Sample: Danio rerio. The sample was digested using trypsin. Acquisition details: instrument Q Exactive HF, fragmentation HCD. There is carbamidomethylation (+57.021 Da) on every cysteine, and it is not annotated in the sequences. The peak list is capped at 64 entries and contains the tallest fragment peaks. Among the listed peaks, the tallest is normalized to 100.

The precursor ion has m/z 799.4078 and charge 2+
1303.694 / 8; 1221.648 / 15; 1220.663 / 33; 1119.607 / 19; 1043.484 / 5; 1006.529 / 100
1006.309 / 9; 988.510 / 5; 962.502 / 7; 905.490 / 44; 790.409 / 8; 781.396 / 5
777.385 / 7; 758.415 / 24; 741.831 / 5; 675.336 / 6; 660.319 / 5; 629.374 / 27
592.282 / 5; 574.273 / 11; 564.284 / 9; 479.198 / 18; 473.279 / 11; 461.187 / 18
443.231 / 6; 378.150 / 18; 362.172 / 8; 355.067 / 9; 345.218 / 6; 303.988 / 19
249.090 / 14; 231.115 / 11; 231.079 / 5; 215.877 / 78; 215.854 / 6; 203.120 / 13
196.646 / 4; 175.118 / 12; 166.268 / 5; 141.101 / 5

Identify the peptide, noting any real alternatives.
{"MVM(+15.99)TLTFEGVQAVR": 0.98}

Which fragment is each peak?
| m/z | ion |
|---|---|
| 175.118 | y1 |
| 203.120 | a2 |
| 231.079 | int. M(+15.99)T-H2O |
| 231.115 | b2 |
| 249.090 | int. M(+15.99)T |
| 345.218 | y3 |
| 362.172 | int. M(+15.99)TL |
| 378.150 | b3 |
| 461.187 | b4-H2O |
| 473.279 | y4 |
| 479.198 | b4 |
| 564.284 | a5 |
| 574.273 | b5-H2O |
| 592.282 | b5 |
| 629.374 | y6 |
| 675.336 | y12-H2O^2 |
| 758.415 | y7 |
| 790.409 | precursor-H2O^2 |
| 905.490 | y8 |
| 988.510 | y9-H2O |
| 1006.529 | y9 |
| 1119.607 | y10 |
| 1220.663 | y11 |
| 1303.694 | y12-CH4SO |

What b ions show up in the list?
b2, b3, b4 and b5.

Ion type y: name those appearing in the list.
y1, y3, y4, y6, y7, y8, y9, y10 and y11.

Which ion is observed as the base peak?
m/z 1006.529 is labelled y9, which refers to the last 9 residues (TFEGVQAVR), charge 1+.